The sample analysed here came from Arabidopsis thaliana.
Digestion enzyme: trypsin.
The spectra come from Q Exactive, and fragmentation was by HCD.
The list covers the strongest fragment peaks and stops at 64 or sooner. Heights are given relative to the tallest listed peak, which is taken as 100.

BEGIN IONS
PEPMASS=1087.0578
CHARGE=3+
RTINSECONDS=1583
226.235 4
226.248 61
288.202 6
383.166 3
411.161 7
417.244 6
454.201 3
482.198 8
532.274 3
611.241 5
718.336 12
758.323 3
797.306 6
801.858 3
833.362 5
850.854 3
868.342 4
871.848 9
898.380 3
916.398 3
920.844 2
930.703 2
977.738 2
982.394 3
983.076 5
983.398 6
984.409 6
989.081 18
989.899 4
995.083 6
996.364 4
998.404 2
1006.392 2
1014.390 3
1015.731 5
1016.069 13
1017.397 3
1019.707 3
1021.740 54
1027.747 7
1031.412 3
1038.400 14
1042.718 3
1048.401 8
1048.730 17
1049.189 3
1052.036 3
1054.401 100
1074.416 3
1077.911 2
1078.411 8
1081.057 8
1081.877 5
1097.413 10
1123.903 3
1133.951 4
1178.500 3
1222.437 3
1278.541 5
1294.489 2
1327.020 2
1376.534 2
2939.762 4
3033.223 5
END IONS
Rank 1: SGEHAEGEANDS[Phospho]QS[Phospho]GEKKEDT[Phospho]DGEDEIR
Est. probability: 98%
Other candidates: -
Matched intensity: 40% | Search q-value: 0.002 | Protein match: Probable disease resistance protein At5g45510 (At5g45510, Q8VZC7) | Protein positions: 273-300 | Protein's organism: Arabidopsis thaliana | Order not fixed by the main ion series: S1-H4, G7-E8, N10-D11, S12-S14, G15-T21, G23-E24, I27-R28
Fragment annotation: 288.202 y2; 383.166 a4; 411.161 b4; 417.244 y3; 454.201 a5; 482.198 b5; 532.274 y4; 611.241 b6; 718.336 y6; 797.306 b8; 801.858 y14-H3PO4 2+; 833.362 y7; 850.854 y14 2+; 868.342 b9; 916.398 y8-H3PO4; 996.364 y8-H2O; 1054.401 precursor-H3PO4 3+; 1074.416 b20-H3PO4 2+; 1081.057 precursor-H2O 3+; 1081.877 y17 2+; 1097.413 b11; 1222.437 b22-H3PO4 2+; 1294.489 b13-H3PO4